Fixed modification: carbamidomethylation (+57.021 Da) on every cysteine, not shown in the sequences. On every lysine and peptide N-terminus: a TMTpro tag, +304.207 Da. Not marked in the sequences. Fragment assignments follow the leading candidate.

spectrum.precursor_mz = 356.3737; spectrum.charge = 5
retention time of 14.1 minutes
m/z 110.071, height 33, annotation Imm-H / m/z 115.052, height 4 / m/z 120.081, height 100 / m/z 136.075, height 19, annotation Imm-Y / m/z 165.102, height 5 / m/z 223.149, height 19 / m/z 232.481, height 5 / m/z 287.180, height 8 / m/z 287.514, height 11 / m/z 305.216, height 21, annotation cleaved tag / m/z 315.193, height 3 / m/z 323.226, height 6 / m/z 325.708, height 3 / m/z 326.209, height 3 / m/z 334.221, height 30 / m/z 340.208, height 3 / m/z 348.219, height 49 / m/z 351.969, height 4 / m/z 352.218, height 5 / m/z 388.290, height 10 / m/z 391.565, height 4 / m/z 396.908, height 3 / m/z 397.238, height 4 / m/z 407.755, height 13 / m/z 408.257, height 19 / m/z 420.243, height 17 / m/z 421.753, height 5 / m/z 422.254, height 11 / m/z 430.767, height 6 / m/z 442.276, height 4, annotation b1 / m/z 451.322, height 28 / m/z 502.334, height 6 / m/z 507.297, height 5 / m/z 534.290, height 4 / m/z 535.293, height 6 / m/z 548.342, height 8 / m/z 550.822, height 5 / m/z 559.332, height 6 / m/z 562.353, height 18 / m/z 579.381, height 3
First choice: HHEYYLHM(ox)DGR
Probability correct: 45%
Competing matches: anything else, 55%
Neutral mass: 1776.832 Da

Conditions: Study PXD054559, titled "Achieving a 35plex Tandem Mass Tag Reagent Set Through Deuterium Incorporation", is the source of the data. Taxonomy: Homo sapiens. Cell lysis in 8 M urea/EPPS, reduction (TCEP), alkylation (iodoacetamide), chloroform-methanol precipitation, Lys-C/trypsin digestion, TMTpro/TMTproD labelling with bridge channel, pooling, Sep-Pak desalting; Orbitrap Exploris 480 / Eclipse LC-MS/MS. The sample: material: cells. Proteins were digested with trypsin. MS/MS fragmentation: HCD.